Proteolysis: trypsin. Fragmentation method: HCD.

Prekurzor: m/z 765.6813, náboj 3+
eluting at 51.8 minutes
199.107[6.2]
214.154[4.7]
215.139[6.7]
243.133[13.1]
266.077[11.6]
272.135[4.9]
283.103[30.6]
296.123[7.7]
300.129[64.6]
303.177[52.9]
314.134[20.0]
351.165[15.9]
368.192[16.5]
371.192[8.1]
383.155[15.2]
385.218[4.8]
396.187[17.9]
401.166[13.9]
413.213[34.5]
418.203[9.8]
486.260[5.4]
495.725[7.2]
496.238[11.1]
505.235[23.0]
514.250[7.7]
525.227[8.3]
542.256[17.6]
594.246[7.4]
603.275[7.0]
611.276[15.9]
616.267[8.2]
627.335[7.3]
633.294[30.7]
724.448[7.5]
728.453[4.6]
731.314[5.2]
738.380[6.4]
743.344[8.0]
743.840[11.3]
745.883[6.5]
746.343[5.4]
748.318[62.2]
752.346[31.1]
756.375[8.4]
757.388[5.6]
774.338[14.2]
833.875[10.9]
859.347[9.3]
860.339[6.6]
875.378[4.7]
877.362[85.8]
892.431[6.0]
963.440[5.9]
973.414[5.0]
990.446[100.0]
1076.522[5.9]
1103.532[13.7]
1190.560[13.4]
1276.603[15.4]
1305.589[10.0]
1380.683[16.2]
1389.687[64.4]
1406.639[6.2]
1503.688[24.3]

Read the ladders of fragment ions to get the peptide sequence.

Precursor m/z 765.6813, charge 3+, neutral mass 2294.022 Da.

Start at 19.018 (water plus a proton) and follow the y series from the C-terminus:
y2 303.177: +284.159 = a gap that could be Q + R
y3 418.203: +115.026 = D
y4 505.235: +87.032 = S
y5 633.294: +128.059 = Q
y6 748.318: +115.024 = D
y7 877.362: +129.044 = E
y9 1103.532: +226.170 = tentatively L/I + L/I
y10 1190.560: +87.028 = S
y12 1406.639: +216.079 = a gap that could be D + T, or E + S
y13 1503.688: +97.049 = P
Remaining mass between the last y ion and MH+: 791.34 = residues left unassigned

Start at 1.007 (a proton) and follow the b series from the N-terminus:
b(n) 300.129: +299.122 = residues left unassigned
b(n) 413.213: +113.084 = L/I
b(n) 542.256: +129.043 = E
b(n) 990.446: +448.190 = residues left unassigned
b(n) 1305.589: +315.143 = residues left unassigned

b 542.256 plus y 1503.688 differs from the neutral mass plus two protons by 250.09 = a gap that could be S + Y
b 990.446 plus y 1406.639 differs from the neutral mass plus two protons by 101.05 = T
b 990.446 plus y 1190.560 differs from the neutral mass plus two protons by 115.03 = D
b 1305.589 plus y 1103.532 differs from the neutral mass plus two protons by 113.08 = L/I
b 1305.589 plus y 877.362 differs from the neutral mass plus two protons by 113.09 = L/I

So far the sequence reads (299.122 Da)LE(250.09 Da)PTDSLLEDQSD(284.159 Da), with masses in place of the unread parts. L = Leu or Ile.

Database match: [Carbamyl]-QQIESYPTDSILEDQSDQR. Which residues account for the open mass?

Gap 299.122 -> [Carbamyl]-QQ (299.123)
Gap 250.09 -> SY (250.095)
Gap 284.159 -> QR (284.160)
Total: 2294.030 Da calculated, 2294.022 Da from the precursor.

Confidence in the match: 99%
Identified fragments:
199.107 → int(PT)
215.139 → int(IE-CO)
243.133 → int(IE)
272.135 → a2
283.103 → b2-NH3
296.123 → int(PTD-H2O)
300.129 → b2
303.177 → y2
314.134 → int(PTD)
371.192 → int(QIE)
385.218 → a3
396.187 → b3-NH3
401.166 → int(PTDS)
413.213 → b3
418.203 → y3
495.725 → y8^2+
505.235 → y4
514.250 → int(PTDSI)
525.227 → b4-NH3
542.256 → b4
611.276 → b5-H2O
616.267 → y5-NH3
627.335 → int(PTDSIL)
633.294 → y5
743.344 → y13-H2O^2+
743.840 → y13-NH3^2+
748.318 → y6
752.346 → y13^2+
774.338 → b6-H2O
833.875 → y14^2+
859.347 → y7-H2O
860.339 → y7-NH3
877.362 → y7
973.414 → b8-NH3
990.446 → b8
1103.532 → y9
1190.560 → y10
1305.589 → b11
1406.639 → y12
1503.688 → y13